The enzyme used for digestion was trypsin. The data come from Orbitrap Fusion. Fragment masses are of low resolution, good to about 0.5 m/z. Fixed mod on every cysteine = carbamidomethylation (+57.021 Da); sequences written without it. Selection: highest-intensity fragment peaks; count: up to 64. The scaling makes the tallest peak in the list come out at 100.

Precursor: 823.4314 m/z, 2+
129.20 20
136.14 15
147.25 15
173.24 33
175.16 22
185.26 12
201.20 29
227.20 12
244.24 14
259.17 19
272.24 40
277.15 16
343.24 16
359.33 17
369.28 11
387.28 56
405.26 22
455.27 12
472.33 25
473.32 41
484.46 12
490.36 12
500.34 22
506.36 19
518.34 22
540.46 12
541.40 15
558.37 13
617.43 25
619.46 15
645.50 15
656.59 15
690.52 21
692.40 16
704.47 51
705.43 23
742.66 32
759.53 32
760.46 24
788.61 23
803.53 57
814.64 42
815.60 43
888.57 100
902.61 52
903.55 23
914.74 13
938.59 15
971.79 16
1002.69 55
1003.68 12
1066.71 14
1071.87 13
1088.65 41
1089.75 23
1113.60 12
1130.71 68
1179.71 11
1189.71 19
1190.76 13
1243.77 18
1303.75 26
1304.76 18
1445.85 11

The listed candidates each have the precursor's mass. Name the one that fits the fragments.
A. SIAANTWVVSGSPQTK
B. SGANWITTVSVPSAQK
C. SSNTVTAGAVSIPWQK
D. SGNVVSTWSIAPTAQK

Candidate A, SIAANTWVVSGSPQTK.

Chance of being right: 0.99
Labelled peaks:
129.20: y1-H2O
147.25: y1
173.24: a2
201.20: b2
244.24: a3
272.24: b3
343.24: b4
359.33: y3-NH3
455.27: y4-H2O
473.32: y4
540.46: b6-H2O
541.40: b6-NH3
558.37: b6
617.43: y6
704.47: y7
705.43: y7 iso1
803.53: y8
814.64: precursor-H2O^2
902.61: y9
903.55: y9 iso1
1088.65: y10
1089.75: y10 iso1
1189.71: y11
1190.76: y11 iso1
1303.75: y12
1304.76: y12 iso1
1445.85: y14